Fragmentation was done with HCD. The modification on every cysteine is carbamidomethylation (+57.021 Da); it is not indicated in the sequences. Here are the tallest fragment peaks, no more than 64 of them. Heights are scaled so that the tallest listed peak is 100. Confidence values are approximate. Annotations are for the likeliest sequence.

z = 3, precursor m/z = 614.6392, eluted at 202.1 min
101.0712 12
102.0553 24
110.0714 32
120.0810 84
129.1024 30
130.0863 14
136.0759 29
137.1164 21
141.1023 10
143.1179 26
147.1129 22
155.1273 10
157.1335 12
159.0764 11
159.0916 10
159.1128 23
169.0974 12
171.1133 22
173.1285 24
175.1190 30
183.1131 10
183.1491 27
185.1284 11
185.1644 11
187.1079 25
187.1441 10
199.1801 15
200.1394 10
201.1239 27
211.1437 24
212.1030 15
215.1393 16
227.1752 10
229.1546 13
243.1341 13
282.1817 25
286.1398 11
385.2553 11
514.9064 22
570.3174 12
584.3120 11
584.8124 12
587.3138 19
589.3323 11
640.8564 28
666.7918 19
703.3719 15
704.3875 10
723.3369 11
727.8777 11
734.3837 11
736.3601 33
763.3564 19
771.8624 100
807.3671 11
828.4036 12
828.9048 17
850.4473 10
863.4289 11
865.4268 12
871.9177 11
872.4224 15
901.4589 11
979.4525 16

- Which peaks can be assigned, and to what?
  175.12 [y1], 736.36 [y5], 979.45 [y7], 666.79 [y10^2+], 723.34 [y11^2+], 771.86 [y12^2+], 514.91 [y12^3+], 828.40 [y13^2+], 871.92 [y14^2+], 187.11 [b2], 169.10 [b2-H2O], 282.18 [b3-H2O], 159.11 [a2], 102.06 [immonium E], 110.07 [immonium H], 120.08 [immonium F], 159.09 [immonium W], 828.90 [y13^2+ M+1], 872.42 [y14^2+ M+1]

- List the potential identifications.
    VSLPLSEHNEPWFMR (near certain, 99%)